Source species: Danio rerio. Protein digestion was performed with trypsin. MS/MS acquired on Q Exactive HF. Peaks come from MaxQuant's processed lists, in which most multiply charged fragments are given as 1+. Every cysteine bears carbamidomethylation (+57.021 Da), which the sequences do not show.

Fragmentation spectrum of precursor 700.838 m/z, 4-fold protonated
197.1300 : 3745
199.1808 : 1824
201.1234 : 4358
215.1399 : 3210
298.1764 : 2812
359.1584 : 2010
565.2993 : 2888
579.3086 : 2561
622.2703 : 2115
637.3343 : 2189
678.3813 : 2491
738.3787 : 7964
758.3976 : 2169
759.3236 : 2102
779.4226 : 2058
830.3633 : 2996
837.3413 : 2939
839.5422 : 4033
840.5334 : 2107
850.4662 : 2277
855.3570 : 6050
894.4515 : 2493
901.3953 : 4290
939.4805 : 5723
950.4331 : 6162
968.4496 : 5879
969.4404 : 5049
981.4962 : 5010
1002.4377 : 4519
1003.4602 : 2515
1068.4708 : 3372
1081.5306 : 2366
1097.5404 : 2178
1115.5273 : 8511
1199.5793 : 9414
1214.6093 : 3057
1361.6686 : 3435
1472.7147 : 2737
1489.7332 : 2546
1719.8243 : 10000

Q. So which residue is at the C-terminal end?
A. K = lysine.

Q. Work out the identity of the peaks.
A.
ion	m/z
y4	622.2703
y5	759.3236
y6	830.3633
y7	901.3953
y8	1002.4377
y9	1115.5273
y10	1214.6093
y11	1361.6686
y12	1489.7332
y14	1719.8243
b8	855.3570
b9	968.4496
b10	1081.5306
y9-H2O	1097.5404
y12-NH3	1472.7147
b8-H2O	837.3413
b9-H2O	950.4331
int(IT-H2O)	197.1300
int(SL)	201.1234
int(IT)	215.1399
int(TEQ)	359.1584

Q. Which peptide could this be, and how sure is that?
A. {"GWHICGGSLITEQFVLTAAHCWEK": 0.99}

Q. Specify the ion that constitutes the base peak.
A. What appears at m/z 1719.8243 is y14, namely the last 14 residues (TEQFVLTAAHCWEK), charge 1+.

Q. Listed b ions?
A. b8, b9 and b10.

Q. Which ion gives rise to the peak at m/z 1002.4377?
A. The peak at m/z 1002.4377 comes from y8, that is, the last 8 residues (TAAHCWEK), charge 1+.